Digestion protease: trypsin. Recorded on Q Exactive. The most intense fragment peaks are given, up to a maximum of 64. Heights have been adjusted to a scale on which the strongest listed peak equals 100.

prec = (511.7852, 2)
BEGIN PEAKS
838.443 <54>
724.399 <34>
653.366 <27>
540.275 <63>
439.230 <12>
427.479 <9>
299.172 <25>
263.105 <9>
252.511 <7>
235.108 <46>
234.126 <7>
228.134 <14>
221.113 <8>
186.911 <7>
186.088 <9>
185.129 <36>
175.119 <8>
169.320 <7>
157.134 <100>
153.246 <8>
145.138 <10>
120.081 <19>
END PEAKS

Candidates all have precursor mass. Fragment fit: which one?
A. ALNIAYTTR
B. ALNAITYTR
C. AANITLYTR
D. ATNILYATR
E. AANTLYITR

ALNAITYTR (B). Totals of matched b and y ions: 6 for A, 8 for B, 3 for C, 1 for D and 1 for E.

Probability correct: 99%
Annotated peaks:
157.13	a2
175.12	y1
185.13	b2
186.09	int(NA)
228.13	int(LN)
299.17	b3
439.23	y3
540.28	y4
653.37	y5
724.40	y6
838.44	y7